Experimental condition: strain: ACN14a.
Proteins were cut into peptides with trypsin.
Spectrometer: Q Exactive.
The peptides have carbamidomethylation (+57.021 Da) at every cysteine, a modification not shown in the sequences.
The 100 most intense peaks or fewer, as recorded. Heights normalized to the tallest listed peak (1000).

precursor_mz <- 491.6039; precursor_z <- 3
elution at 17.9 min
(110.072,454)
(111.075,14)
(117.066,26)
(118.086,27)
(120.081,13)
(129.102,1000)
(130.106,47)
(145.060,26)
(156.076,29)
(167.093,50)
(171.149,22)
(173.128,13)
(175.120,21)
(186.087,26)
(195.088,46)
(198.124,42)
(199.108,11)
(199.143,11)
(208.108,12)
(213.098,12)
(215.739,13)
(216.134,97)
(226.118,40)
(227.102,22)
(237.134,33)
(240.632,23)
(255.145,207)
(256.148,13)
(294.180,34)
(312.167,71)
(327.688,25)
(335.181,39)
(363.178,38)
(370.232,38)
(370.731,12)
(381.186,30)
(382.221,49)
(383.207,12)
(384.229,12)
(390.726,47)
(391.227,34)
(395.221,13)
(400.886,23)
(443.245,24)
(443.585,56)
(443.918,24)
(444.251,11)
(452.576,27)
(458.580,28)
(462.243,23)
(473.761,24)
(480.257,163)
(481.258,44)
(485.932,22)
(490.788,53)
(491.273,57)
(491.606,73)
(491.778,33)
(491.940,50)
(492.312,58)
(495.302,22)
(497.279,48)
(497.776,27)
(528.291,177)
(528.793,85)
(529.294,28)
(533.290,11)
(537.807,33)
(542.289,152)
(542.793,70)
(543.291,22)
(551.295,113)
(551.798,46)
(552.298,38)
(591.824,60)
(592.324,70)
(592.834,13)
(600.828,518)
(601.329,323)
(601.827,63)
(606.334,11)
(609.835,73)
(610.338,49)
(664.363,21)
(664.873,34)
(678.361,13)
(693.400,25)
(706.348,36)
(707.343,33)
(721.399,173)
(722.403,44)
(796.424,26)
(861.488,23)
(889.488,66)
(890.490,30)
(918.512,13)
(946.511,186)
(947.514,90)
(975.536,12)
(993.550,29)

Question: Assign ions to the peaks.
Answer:
118.086 → y1 +V
255.145 → y2 +H
312.167 → y3 +G
383.207 → y4 +A
480.257 → y5 +P
240.632 → y5^2
706.348 → y7 +PE
975.536 → y9 +RL
600.828 → y11^2 +PQ
400.886 → y11^3
664.873 → y12^2 +K
443.585 → y12^3
145.060 → b2 +GS
327.688 → b6^2
384.229 → b7^2 +L
993.550 → b9 +PE
497.279 → b9^2
609.835 → b12^2 +PAG
678.361 → b13^2 +H
237.134 → y2-H2O
591.824 → y11-H2O^2
117.066 → a2
485.932 → p-NH3^3
491.606 → p^3
226.118 → PAG internal
363.178 → PAGH internal
382.221 → PQR internal
495.302 → PQRL internal
721.399 → PQRLPE internal
110.072 → imm H
111.075 → imm H+i
256.148 → y2+i
443.918 → y12^3+i
444.251 → y12^3+2i
481.258 → y5+i
491.940 → p^3+i
497.776 → b9^2+i
592.324 → y11-H2O^2+i
601.329 → y11^2+i
601.827 → y11^2+2i
610.338 → b12^2+i
722.403 → PQRLPE internal+i

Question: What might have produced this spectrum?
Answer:
1. GSKPQRLPEPAGHV, 99%